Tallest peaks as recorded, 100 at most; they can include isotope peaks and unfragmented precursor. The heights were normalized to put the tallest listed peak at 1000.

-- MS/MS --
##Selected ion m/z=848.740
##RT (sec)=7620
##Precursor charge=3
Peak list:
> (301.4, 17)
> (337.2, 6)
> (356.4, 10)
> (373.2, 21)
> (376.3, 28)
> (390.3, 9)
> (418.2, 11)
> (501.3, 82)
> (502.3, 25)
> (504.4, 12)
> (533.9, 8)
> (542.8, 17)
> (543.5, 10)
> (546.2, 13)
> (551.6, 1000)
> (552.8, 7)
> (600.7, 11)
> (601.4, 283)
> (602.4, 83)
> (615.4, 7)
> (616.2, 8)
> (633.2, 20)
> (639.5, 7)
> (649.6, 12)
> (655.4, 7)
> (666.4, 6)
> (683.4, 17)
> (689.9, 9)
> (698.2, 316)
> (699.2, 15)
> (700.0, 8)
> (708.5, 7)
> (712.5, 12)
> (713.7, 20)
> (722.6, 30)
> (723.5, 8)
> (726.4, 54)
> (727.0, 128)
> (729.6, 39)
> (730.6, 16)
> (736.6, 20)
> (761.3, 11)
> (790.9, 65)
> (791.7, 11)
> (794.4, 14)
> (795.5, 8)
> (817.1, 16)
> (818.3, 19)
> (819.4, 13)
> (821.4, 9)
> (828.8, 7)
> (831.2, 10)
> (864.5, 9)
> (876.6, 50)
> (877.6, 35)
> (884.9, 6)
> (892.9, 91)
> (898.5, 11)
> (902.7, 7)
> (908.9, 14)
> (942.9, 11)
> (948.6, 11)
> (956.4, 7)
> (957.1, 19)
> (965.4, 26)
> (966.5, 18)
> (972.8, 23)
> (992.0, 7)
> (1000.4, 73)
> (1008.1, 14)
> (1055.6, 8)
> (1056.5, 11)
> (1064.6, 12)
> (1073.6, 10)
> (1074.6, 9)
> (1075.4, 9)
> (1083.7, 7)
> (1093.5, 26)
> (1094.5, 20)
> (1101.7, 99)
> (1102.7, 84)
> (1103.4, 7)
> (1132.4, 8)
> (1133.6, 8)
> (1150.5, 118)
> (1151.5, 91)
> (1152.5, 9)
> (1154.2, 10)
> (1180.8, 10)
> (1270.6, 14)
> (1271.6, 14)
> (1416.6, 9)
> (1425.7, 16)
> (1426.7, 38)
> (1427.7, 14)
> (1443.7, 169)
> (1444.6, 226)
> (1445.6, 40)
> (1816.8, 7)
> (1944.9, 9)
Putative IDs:
* (+42.01)-MDEQSQGM(+15.99)QGPPVPQFQPQK(+229.16)	confident, 99%
Mods: acetylation on the N-terminus, oxidation on M8 and a TMT 6/10/11-plex tag on K20 | Molecular formula: C106[13C]4H171N28[15N]O36S2 | Monoisotopic mass: 2543.1987 Da | Bonds covered: 10 of 19 | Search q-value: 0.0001 | Organism: Homo sapiens | Order not shown by the fragments: M1-Q4, S5-Q6, G7-M8, P11-V13, P14-Q15, P18-Q19
Identified fragments: y1 = 376.3; y7++ = 551.6; y3 = 601.4; y3 M+1 = 602.4; y10++ = 698.2; b13++ = 722.6; y11++ = 726.4; y4 = 729.6; y4 M+1 = 730.6; y12++ = 790.9; y5 = 876.6; y5 M+1 = 877.6; y14++ = 892.9; b8 = 965.4; b8 M+1 = 966.5; b17++ = 972.8; y16++ = 1000.4; b9 = 1093.5; b9 M+1 = 1094.5; y7 = 1101.7; y7 M+1 = 1102.7; b10 = 1150.5; b10 M+1 = 1151.5; b13-NH3 = 1426.7; b13-NH3 M+1 = 1427.7; b13 = 1443.7

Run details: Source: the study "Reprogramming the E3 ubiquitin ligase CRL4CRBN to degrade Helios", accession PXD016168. The sample material stems from Homo sapiens. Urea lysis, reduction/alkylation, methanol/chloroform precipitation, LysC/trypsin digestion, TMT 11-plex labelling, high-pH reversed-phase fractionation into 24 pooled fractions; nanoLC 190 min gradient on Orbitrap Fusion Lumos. Sample details: run type: fraction series; strain: Jurkat; material: cells; health: T-cell acute lymphoblastic leukemia cell line; time: 4 hours; tmt channels: vehicle (DMSO) x3, ALV1 1 µM, ALV2 1 µM; fraction: 21. Protein cleavage by trypsin. The peptide ions were fragmented by CID; the mass spectrometer was Orbitrap Fusion Lumos. Expect fragment mass errors of up to 0.5 m/z.